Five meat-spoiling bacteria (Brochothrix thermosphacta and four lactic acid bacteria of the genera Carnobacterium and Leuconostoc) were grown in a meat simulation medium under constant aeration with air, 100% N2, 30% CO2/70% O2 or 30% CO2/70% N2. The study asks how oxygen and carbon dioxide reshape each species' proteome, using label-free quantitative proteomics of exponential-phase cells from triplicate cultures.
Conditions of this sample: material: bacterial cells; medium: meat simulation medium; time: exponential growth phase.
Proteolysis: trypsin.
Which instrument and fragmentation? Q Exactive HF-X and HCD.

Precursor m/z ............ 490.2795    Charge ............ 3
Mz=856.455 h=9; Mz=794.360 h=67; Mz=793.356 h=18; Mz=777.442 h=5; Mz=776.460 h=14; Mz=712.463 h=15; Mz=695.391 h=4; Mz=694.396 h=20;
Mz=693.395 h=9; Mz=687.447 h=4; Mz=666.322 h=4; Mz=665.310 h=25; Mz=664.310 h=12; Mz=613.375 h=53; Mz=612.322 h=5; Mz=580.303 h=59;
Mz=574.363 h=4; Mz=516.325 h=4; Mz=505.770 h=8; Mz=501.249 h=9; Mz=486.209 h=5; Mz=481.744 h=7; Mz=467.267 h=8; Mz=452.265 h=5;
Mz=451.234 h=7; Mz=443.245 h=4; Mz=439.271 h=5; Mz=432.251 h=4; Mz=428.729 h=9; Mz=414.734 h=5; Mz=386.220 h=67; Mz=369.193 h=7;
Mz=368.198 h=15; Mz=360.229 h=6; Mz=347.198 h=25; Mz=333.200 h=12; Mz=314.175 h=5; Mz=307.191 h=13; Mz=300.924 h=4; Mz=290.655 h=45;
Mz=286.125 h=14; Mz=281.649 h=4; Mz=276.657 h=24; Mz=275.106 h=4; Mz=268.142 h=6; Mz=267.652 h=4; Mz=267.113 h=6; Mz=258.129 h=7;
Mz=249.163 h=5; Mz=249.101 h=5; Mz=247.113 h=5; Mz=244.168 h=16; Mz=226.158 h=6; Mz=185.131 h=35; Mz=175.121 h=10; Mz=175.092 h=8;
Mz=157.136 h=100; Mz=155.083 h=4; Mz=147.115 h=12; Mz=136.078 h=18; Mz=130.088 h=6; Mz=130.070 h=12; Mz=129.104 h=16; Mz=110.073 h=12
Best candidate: QRGTHIYPGVNVK
Estimated confidence: secure, 99%
Modifications: none
Theoretical neutral mass: 1467.7946 Da
Error: +15.0 ppm
Matched intensity: 37%
Bonds covered: 9 of 12
Observed mass: 1467.817 Da
Explained peaks:
110.07  imm H
129.10  y1-18
130.09  y1-17
136.08  imm Y
147.12  y1
268.14  b2-17
281.65  b5-18^2+
290.66  b5^2+
307.19  y6^2+
347.20  b6^2+
360.23  y3
368.20  internal PGVN
428.73  b7^2+
443.25  b4
467.27  internal PGVNV
505.77  b9^2+
516.33  y5
580.30  b5
612.32  b11^2+
613.38  y6
693.40  b6
856.46  b7